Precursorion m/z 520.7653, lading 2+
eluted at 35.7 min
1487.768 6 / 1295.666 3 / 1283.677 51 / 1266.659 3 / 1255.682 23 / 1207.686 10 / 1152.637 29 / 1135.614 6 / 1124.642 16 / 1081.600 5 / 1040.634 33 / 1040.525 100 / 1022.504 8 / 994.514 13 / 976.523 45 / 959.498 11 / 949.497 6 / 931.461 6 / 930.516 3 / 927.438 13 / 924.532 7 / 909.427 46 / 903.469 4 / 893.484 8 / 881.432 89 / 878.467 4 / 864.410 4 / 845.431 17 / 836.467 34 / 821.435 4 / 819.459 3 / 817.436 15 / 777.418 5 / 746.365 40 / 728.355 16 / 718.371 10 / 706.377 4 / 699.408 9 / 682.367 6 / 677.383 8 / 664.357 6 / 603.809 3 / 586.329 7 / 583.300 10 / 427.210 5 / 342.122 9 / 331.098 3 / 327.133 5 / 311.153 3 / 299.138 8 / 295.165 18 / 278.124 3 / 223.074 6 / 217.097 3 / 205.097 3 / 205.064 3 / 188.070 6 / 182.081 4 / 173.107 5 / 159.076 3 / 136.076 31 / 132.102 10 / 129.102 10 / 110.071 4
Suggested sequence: M[+15.9949]GHLKYYL, 99%
Molecular formula: C49H73N11O12S | Monoisotopic mass: 1039.5161 Da | Mass error: -0.0 ppm | Share of listed intensity explained: 53% | Backbone bonds with an ion: 7 of 7 | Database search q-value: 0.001 | From protein: Proliferating cell nuclear antigen (PCNA, P12004) | Organism: Homo sapiens | Residues the ladder does not order: none
Fragment ions: 132.102: y1; 295.165: y2; 586.329: y4; 699.408: y5; 836.467: y6; 893.484: y7; 205.064: b2; 342.122: b3; 583.300: b5; 746.365: b6; 909.427: b7; 278.124: b3-CH4SO; 682.367: b6-CH4SO; 728.355: b6-H2O; 845.431: b7-CH4SO; 718.371: a6; 881.432: a7; 1040.525: precursor; 110.071: Imm-H; 136.076: Imm-Y

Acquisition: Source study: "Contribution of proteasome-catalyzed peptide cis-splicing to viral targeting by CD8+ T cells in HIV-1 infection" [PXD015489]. Source species: Homo sapiens. Sample conditions: strain: C8166; material: T cell line cells; treatment: uninfected; extract: HLA class I-bound peptides (W6/32 immunoprecipitation). The peptides were analyzed without enzymatic digestion. Acquisition was done on Orbitrap Fusion Lumos.